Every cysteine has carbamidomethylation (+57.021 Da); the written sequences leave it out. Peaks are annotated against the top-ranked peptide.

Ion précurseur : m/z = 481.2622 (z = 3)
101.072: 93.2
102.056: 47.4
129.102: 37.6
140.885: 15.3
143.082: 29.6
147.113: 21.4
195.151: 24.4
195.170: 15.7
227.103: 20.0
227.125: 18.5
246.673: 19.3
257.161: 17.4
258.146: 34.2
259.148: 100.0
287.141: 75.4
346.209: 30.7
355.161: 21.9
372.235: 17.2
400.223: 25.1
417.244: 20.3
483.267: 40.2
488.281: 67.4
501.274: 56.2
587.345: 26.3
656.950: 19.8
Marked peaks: y1 (147.11) | y3 (346.21) | y4 (417.24) | y5 (488.28) | y6 (587.35) | b2 (287.14) | b3 (400.22) | b4 (501.27) | y1-H2O (129.10) | y2-H2O (257.16) | y2-NH3 (258.15) | b4-H2O (483.27) | a2 (259.15) | a3 (372.24) | internal AA (143.08) | internal PE (227.10) | internal PEQ (355.16) | immonium Q (101.07) | immonium E (102.06)
Possible sequences:
1. (+42.01)-MILTPEQVAAAQK (confidence 0.99)
Bond coverage: 8 of 12; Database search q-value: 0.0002; From protein: Phasin (phaP1, Q0KBV4); Neutral mass: 1440.765 Da; Order not fixed by the main ion series: M1-I2, P5-Q7, A11-Q12

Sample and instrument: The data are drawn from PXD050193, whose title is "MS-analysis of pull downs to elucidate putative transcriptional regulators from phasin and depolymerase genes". The sample comes from Cupriavidus necator H16. Promoter pull-down assays with crude protein extracts of a Ralstonia eutropha (Cupriavidus necator) H16-derived PHA copolymer-producing strain were used to find putative transcriptional regulators of the phasin gene phaP1 and the depolymerase genes phaZ3 and phaZ5. Extracts came from the growth phase (24 h, basal PHA) and the PHA-accumulation phase (72 h) on canola oil. Biotinylated promoter DNA on streptavidin magnetic beads pulled down proteins from French-press lysates. Eluates were separated by SDS-PAGE, then in-gel reduced, alkylated and trypsin-digested, and desalted on C18 StageTips. Analysis used a 50 cm C18 nanoLC column on a Q Exactive HF, DDA top10 HCD. Sample details: strain: Re2058/pCB113 (derived from H16); material: promoter pull-down eluate from crude protein extract; medium: mineral salts medium with canola oil and urea; treatment: promoter DNA pull-down. enzyme=trypsin. Recorded on Q Exactive HF. The software merged each recognised isotope cluster into one peak at charge 1.